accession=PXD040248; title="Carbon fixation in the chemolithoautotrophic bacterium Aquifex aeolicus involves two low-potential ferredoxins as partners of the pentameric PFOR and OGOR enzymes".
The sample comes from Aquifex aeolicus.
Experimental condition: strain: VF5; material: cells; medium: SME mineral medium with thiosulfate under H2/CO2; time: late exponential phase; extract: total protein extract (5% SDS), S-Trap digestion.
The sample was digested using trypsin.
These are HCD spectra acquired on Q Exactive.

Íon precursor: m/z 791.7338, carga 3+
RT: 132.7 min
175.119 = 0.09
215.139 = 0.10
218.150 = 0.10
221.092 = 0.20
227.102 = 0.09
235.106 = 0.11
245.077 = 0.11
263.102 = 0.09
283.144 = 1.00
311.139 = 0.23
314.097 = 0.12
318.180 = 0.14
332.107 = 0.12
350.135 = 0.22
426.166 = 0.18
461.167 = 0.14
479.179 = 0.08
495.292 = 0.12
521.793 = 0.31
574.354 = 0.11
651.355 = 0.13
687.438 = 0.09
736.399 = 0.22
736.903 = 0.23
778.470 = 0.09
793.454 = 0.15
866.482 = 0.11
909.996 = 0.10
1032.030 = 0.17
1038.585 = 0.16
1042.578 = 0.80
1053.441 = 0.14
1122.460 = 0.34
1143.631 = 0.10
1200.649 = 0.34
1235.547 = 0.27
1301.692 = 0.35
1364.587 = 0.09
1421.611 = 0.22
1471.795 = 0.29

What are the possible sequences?
* YFDESFLGLTGTPEEIKEVAK [almost certain]

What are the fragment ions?
int(LT) 215.139, y2 218.150, int(PE) 227.102, int(SF) 235.106, int(DE) 245.077, int(FD) 263.102, a2 283.144, b2 311.139, int(DES-H2O) 314.097, int(FLG) 318.180, int(DES) 332.107, b3 426.166, int(FDES) 479.179, y9^2+ 521.793, y5 574.354, y12^2+ 651.355, y6 687.438, y14^2+ 736.399, y14^2+ isotope 736.903, y16^2+ 866.482, y17^2+ 909.996, y19^2+ 1032.030, y9 1042.578, y10 1143.631, y11 1200.649, y12 1301.692, y14 1471.795

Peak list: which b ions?
b2 and b3.

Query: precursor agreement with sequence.
Using the theoretical m/z of 791.7335, one obtains an error of +0.3 ppm.